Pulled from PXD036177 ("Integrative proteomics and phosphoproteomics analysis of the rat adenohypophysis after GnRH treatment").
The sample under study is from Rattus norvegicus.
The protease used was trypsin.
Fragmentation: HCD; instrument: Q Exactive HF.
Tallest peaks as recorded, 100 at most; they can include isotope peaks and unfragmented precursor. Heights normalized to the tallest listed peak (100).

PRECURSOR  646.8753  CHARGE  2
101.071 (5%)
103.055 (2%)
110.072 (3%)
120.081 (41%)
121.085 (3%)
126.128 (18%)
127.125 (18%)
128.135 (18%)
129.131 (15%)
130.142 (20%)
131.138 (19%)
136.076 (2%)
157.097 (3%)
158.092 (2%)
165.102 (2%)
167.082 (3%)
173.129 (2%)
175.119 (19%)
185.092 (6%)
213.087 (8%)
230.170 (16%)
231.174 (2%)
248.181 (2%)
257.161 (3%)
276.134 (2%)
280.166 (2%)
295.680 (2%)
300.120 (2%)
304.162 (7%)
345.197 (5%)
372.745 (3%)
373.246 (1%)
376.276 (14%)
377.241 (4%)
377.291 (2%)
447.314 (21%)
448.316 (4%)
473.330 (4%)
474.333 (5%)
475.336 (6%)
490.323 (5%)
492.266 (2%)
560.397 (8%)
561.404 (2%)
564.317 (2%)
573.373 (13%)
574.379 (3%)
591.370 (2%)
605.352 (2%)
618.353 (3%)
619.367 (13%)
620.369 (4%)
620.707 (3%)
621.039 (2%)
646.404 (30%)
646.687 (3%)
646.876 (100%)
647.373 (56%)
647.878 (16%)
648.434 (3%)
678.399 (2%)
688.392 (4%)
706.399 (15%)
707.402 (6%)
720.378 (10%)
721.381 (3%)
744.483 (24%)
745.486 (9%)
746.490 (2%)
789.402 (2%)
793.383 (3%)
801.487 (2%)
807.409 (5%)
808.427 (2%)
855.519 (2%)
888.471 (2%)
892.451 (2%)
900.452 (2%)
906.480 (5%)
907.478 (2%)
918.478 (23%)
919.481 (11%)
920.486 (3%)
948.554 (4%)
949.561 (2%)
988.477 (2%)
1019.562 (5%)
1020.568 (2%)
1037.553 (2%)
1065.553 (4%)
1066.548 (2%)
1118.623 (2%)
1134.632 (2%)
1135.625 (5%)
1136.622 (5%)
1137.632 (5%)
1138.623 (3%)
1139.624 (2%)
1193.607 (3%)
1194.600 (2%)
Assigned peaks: 120.081 imm(F); 121.085 imm(F) iso1; 126.128 reporter; 127.125 reporter; 128.135 reporter; 129.131 reporter; 130.142 reporter; 131.138 reporter; 158.092 y1-NH3; 175.119 y1; 230.170 intact tag; 231.174 intact tag iso1; 257.161 y2-NH3; 345.197 b1; 492.266 b2; 573.373 y5; 574.379 y5 iso1; 605.352 b3; 646.876 parent++; 647.373 parent++ iso1; 647.878 parent++ iso2; 720.378 b4; 721.381 b4 iso1; 789.402 b5-H2O; 801.487 y7; 807.409 b5; 888.471 b6-H2O; 906.480 b6; 907.478 b6 iso1; 948.554 y8; 949.561 y8 iso1; 1019.562 b7; 1020.568 b7 iso1; 1118.623 b8
Suggested sequence: [TMT6plex]-DFIDSVLVR (secure, 99%)
Mods: a TMT 6/10/11-plex tag on the N-terminus
Molecular formula: C56[13C]4H98N13[15N]O17
Monoisotopic mass: 1291.7339 Da
Mass error: +1.7 ppm
Bond coverage: 8 of 8
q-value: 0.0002
Measured neutral mass: 1291.736 Da
Order not fixed by the main ion series: none
Probable second peptide in the scan: [TMT6plex]-FLESPDFQPSIAK[TMT6plex], 3+, precursor 646.37. Ions: 376.276 y1; 447.314 y2; 490.323 b2; 560.397 y3; 619.367 b3; 706.399 b4; 744.483 y5; 918.478 b6; 1065.553 b7; 1134.632 y8; 1193.607 b8